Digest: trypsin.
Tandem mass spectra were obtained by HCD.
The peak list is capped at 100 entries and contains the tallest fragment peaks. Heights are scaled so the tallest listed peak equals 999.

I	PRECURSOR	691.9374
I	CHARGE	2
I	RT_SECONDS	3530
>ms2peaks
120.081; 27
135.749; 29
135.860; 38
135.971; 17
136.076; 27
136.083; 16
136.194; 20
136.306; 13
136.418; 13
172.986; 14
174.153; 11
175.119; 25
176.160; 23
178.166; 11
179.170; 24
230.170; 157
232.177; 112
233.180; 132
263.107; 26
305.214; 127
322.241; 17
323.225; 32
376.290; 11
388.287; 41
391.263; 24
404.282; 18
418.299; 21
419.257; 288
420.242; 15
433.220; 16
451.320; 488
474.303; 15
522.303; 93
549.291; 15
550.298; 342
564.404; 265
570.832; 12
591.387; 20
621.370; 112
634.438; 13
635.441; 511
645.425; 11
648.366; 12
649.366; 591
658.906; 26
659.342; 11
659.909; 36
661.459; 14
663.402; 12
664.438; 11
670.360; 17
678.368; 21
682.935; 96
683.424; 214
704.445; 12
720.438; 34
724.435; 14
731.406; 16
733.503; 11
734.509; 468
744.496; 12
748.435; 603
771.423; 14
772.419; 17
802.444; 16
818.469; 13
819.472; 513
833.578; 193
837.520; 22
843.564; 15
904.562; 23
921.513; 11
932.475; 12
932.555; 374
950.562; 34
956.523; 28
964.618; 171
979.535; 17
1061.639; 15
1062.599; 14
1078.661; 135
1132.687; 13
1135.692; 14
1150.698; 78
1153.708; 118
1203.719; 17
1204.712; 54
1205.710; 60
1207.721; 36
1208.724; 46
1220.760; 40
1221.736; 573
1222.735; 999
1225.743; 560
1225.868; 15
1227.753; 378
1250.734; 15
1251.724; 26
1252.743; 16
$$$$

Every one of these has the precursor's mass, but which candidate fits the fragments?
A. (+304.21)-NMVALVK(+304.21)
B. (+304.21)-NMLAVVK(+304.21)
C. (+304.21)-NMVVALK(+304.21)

Choice C, (+304.21)-NMVVALK(+304.21). Matched b and y ions: 8 for A, 6 for B and 12 for C.

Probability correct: 99%
Peak identities:
748.435	b4
649.366	b3
819.472	b5
635.441	y3
451.320	y1
734.509	y4
932.555	b6
550.298	b2
419.257	b1
564.404	y2
683.424	precursor-NH3++
833.578	y5
964.618	y6
305.214	whole tag
621.370	a3
682.935	precursor-H2O++
522.303	a2
720.438	a4
391.263	a1
904.562	a6
731.406	b4-NH3
802.444	b5-NH3
474.303	y6-NH3++